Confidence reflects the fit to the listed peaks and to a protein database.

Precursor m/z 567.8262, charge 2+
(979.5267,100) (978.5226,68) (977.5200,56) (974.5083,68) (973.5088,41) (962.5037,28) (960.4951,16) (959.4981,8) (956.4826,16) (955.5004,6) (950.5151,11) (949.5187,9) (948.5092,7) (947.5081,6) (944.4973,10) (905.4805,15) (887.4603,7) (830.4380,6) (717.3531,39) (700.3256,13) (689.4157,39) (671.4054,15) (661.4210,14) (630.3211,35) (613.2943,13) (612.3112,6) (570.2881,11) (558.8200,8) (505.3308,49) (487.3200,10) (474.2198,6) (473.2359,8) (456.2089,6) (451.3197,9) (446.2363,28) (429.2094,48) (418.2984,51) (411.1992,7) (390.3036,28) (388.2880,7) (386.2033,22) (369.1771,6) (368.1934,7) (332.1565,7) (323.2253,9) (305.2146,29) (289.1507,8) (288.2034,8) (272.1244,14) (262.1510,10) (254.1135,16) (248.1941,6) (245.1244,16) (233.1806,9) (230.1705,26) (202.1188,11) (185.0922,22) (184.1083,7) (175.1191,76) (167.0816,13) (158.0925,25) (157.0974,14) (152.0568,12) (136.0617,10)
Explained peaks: 175.1191 (y1), 262.1510 (y2), 446.2363 (y4), 630.3211 (y6), 717.3531 (y7), 418.2984 (b1), 505.3308 (b2), 689.4157 (b4), 158.0925 (y1-NH3), 245.1244 (y2-NH3), 332.1565 (y3-NH3), 429.2094 (y4-NH3), 612.3112 (y6-H2O), 613.2943 (y6-NH3), 700.3256 (y7-NH3), 487.3200 (b2-H2O), 671.4054 (b4-H2O), 390.3036 (a1), 661.4210 (a4), 558.8200 (parent-H2O²⁺), 254.1135 (int SPS-H2O), 272.1244 (int SPS), 369.1771 (int SPSP), 456.2089 (int PSPSS), 305.2146 (cleaved tag)
Best hit: [TMTpro]-LSPSPSSR, 95%
Modifications: a TMTpro tag on the N-terminus
Molecular formula: C42[13C]7H84N12[15N]2O16
Mass error: +1.2 ppm
Bond coverage: 5 of 7
Residues whose order the peaks leave open: P3-S4, P5-S6

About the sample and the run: The sample was prepared from Mus musculus. The sample: run type: fraction series; material: leukemia cells from xenograft; health: CRLF2-rearranged Ph-like B-cell acute lymphoblastic leukemia; treatment: ruxolitinib in vivo; extract: TiO2 phosphopeptide enrichment; mixed channels: ruxolitinib 0, 3, 7, 28, 56 days in two xenograft models; fraction: 15. The proteins had been digested by trypsin. The spectra come from Q Exactive HF, and fragmentation was by HCD.